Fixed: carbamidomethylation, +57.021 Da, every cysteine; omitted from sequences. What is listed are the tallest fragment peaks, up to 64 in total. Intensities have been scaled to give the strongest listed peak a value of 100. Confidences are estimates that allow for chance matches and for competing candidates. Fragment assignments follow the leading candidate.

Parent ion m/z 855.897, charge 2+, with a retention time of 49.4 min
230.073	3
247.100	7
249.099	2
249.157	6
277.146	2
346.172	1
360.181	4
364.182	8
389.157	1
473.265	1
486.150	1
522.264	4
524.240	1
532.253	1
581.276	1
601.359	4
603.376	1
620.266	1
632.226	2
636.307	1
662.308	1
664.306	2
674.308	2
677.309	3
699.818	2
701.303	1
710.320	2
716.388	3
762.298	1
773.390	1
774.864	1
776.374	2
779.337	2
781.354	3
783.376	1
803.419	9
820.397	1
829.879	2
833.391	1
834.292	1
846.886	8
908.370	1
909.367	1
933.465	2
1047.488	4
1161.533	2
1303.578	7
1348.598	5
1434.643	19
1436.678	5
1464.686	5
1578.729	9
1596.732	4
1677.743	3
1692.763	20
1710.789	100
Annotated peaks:
247.100	y2 +NN
360.181	y3 +I
473.265	y4 +L
601.359	y5 +K
716.388	y6 +D
803.419	y7 +S
1047.488	y9 +DE
524.240	y9++
1161.533	y10 +N
581.276	y10++
674.308	y11++ +W
1434.643	y12 +S
364.182	b3 +LYS
664.306	b5 +WN
779.337	b6 +D
908.370	b7 +E
1464.686	b12
1578.729	b13 +N
230.073	y2-NH3
346.172	b3-H2O
532.253	b4-H2O
762.298	b6-NH3
781.354	b13-NH3++
249.157	a2
636.307	a5
846.886	parent-H2O++
1710.789	parent
909.367	b7 iso1
Leading candidate: LYSWNDESDKLINN
Confidence: high
Modifications: none
Formula: C75H111N19O27
Calculated monoisotopic mass: 1709.7897 Da

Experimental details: The peptides result from digestion with trypsin.